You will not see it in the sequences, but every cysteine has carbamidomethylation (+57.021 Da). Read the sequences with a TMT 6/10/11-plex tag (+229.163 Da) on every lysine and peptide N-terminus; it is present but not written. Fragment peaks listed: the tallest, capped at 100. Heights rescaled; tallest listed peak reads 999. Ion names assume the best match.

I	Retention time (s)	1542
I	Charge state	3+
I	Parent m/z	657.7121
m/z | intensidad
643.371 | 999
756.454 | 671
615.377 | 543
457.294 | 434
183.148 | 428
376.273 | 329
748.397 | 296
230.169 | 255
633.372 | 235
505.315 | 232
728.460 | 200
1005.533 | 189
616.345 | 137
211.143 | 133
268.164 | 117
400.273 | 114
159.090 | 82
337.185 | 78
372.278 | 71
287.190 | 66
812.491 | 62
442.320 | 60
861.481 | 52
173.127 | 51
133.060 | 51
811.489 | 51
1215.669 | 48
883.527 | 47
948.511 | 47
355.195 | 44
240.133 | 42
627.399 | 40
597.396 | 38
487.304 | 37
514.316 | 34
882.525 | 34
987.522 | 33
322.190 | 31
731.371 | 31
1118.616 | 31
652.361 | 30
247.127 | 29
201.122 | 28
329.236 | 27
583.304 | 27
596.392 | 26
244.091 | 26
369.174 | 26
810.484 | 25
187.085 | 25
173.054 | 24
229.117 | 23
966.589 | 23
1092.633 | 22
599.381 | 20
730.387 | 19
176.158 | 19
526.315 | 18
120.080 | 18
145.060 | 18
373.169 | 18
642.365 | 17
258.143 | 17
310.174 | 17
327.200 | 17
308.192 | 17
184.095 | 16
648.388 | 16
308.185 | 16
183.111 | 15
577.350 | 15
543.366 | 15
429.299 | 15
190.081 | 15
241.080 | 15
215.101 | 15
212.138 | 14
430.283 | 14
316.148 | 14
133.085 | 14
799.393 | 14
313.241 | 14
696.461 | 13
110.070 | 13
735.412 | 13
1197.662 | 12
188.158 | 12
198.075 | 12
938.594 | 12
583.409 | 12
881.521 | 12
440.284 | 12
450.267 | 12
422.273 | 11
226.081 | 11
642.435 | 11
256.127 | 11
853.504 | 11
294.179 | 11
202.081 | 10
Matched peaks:
145.060	internal GS
159.090	immonium W
173.127	internal SL-CO
183.111	internal SL-H2O
183.148	internal IP-CO
201.122	internal SL
211.143	internal IP
229.117	internal LD
230.169	intact tag
240.133	internal IGS-H2O
244.091	internal DQ
258.143	internal IGS
268.164	internal PIG
287.190	b1+
308.185	y3-H2O++
316.148	internal SLD
355.195	internal PIGS
372.278	a2+
373.169	internal GSLD
376.273	y1+
400.273	b2+
429.299	a3+
457.294	b3+
487.304	y2-H2O+
505.315	y2+
583.304	internal PIGSLD
615.377	a4+
616.345	y3-NH3+
633.372	y3+
643.371	b4+
728.460	a5+
730.387	y4-H2O+
731.371	y4-NH3+
748.397	y4+
756.454	b5+
853.504	b6+
861.481	y5+
938.594	a7+
948.511	y6+
966.589	b7+
987.522	y7-H2O+
1005.533	y7+
1092.633	b9-H2O+
1118.616	y8+
1197.662	y9-H2O+
1215.669	y9+
Likeliest peptide: GIGWIPIGSLDQEK
Posterior probability: 99%
Lower-ranked matches: none
PTMs: only the fixed ones
Calculated monoisotopic mass: 1970.1243 Da
Observed mass: 1970.114 Da
Order taken from the database: none

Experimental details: enzyme=trypsin. Dissociation method: HCD.